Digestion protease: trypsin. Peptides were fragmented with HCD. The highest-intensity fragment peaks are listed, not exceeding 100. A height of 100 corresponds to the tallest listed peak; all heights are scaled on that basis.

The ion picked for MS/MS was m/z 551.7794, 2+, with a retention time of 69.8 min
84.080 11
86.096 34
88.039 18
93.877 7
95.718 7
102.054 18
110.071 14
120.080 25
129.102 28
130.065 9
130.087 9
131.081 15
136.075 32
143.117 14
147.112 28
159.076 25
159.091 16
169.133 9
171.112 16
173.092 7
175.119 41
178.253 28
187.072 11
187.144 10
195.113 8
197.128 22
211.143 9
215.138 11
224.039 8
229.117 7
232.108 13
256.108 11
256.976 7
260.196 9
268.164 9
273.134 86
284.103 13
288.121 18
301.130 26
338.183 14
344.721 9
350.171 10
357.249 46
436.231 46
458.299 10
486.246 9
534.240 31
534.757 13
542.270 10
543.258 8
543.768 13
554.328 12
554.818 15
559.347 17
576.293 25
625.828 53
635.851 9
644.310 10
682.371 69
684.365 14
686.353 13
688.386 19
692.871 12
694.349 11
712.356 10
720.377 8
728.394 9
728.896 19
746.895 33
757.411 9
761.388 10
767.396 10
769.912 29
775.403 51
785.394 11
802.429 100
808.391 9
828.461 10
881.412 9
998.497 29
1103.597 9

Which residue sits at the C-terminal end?
Lysine, i.e. K.

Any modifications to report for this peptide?
Modifications to report: none.

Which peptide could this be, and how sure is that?
NWNETTPLK
P(correct): 99%
Competing matches: none

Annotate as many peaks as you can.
{"84.080": "K-NH3 immonium", "86.096": "L/I immonium", "102.054": "E immonium", "129.102": "y1-H2O", "130.087": "y1-NH3", "147.112": "y1", "159.091": "W immonium", "260.196": "y2", "273.134": "a2", "284.103": "b2-NH3", "301.130": "b2", "357.249": "y3", "458.299": "y4", "486.246": "y8-NH3(2+)", "559.347": "y5", "688.386": "y6", "802.429": "y7"}

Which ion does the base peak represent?
m/z 802.429 is labelled y7, which refers to the last 7 residues (NETTPLK), charge 1+.

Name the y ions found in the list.
y1, y2, y3, y4, y5, y6 and y7.

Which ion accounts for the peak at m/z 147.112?
Peak at m/z 147.112, assigned y1: the last residue (K), charge 1+.